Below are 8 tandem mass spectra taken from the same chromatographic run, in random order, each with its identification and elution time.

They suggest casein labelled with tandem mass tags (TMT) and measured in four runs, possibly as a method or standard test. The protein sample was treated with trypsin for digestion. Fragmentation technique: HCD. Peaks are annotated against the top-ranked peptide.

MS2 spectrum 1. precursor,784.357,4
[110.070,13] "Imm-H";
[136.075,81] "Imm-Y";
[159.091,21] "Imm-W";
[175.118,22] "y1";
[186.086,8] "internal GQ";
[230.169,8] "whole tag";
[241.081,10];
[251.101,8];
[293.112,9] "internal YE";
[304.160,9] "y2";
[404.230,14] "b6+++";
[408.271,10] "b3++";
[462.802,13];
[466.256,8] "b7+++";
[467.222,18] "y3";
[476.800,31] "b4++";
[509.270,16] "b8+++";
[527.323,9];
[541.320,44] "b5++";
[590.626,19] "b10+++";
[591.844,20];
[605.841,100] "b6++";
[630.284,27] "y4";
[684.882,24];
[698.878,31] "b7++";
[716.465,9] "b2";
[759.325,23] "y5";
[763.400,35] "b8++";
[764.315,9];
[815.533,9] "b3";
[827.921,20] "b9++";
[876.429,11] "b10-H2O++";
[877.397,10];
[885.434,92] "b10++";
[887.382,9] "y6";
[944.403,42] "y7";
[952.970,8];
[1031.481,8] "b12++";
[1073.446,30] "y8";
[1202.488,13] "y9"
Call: (+229.16)-K(+229.16)EVHEEWEEDYEEGQEYYER [secure, 99%]
Retention time: 37.9 min

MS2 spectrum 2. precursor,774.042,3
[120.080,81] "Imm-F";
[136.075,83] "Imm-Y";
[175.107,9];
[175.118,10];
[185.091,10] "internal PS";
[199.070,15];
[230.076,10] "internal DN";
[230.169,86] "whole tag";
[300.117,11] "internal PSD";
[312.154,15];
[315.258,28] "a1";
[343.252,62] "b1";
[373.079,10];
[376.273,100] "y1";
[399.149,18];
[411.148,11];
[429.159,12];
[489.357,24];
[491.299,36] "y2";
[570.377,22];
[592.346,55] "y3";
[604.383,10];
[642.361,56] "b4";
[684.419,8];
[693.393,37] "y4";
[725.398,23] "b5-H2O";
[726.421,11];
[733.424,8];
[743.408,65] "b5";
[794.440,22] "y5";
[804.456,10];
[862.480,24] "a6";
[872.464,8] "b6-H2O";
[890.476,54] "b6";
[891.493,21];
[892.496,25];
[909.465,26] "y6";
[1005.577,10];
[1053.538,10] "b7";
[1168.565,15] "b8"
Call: (+229.16)-IPSDTFYDNEDTTTDK(+229.16) [secure, 99%]
Retention time: 19.9 min

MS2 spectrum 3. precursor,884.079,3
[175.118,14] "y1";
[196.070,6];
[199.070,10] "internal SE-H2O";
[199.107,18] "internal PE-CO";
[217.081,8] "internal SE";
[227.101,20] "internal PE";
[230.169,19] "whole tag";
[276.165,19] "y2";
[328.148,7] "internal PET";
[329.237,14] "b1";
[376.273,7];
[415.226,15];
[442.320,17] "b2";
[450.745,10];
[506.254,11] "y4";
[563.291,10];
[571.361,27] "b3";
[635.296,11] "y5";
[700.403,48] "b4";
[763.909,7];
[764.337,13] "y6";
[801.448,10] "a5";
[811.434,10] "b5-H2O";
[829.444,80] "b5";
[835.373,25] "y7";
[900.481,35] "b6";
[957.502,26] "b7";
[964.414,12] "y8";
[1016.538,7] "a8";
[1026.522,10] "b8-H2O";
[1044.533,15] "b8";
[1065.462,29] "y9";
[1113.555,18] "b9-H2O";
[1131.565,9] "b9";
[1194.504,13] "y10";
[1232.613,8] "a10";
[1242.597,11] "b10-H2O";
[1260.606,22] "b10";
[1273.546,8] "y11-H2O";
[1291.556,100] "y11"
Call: (+229.16)-VLEEEAGSSEVPETEAEETETR [secure, 99%]
Retention time: 17.5 min

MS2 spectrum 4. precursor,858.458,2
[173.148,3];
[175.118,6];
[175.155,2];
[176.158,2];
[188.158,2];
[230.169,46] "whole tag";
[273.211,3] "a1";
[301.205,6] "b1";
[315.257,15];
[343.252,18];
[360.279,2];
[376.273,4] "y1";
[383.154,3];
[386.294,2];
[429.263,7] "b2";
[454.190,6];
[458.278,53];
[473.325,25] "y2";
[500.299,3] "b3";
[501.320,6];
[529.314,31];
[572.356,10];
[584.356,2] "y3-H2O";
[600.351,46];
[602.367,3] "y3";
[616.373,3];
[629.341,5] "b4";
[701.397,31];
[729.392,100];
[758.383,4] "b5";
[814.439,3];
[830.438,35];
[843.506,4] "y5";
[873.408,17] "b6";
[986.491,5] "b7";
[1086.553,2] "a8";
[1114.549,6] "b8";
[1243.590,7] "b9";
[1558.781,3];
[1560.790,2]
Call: (+229.16)-AQAEEDLQEPK(+229.16) [secure, 99%]
Retention time: 13.9 min

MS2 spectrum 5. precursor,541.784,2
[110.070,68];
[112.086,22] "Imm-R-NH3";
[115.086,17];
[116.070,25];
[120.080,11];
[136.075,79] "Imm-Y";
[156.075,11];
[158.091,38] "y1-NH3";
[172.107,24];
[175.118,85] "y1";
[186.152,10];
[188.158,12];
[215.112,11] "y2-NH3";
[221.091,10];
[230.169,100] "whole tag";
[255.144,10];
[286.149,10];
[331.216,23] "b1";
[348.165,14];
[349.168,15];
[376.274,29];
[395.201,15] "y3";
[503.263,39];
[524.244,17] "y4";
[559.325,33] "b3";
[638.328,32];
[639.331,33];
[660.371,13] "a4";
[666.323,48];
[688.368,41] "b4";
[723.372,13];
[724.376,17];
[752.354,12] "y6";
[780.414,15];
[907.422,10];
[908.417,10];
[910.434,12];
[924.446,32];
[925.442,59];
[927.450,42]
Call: (+229.16)-TVEEYGR [probable, 95%]
Retention time: 10.9 min

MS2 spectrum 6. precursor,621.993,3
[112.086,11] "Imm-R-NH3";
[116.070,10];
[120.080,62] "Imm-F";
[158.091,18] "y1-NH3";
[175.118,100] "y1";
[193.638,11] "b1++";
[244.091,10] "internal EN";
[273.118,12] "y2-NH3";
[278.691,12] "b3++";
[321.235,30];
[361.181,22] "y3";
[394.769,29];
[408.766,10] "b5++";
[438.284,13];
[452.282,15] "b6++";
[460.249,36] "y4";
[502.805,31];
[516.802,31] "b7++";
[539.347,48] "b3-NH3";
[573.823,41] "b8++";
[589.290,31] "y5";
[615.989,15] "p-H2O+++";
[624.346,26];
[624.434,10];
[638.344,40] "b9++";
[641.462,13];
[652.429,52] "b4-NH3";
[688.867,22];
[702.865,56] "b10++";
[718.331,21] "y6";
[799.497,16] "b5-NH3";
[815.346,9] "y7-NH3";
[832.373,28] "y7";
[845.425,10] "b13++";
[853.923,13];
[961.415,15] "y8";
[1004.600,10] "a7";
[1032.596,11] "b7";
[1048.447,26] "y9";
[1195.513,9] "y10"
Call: (+229.16)-RIGIFSENEEVADR [secure, 99%]
Retention time: 36.7 min

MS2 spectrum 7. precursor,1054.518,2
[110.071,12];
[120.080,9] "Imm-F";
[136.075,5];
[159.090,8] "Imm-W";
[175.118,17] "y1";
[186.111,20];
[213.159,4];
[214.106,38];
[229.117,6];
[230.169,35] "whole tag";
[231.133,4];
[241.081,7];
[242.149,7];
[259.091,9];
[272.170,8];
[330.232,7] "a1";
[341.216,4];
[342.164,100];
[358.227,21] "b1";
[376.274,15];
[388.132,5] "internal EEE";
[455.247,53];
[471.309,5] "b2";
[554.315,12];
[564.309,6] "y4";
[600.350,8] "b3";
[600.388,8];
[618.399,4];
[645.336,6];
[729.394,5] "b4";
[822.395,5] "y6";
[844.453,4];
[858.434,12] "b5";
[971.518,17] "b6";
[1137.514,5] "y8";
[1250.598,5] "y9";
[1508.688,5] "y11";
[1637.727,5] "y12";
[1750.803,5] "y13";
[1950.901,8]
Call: (+229.16)-QIEEELWEEEFIER [secure, 99%]
Retention time: 35.3 min

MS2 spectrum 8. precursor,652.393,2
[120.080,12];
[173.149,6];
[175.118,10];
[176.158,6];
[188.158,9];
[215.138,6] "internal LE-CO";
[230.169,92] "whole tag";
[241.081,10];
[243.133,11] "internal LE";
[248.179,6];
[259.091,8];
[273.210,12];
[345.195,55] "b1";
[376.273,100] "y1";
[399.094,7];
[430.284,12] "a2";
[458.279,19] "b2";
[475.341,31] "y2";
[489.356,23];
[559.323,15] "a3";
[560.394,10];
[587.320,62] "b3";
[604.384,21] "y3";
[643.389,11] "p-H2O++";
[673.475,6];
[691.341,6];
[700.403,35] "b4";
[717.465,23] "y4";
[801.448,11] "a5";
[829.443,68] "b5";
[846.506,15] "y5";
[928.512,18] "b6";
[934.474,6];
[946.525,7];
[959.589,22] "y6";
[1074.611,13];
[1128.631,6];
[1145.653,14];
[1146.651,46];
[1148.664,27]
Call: (+229.16)-DLELEVK(+229.16) [secure, 99%]
Retention time: 20.5 min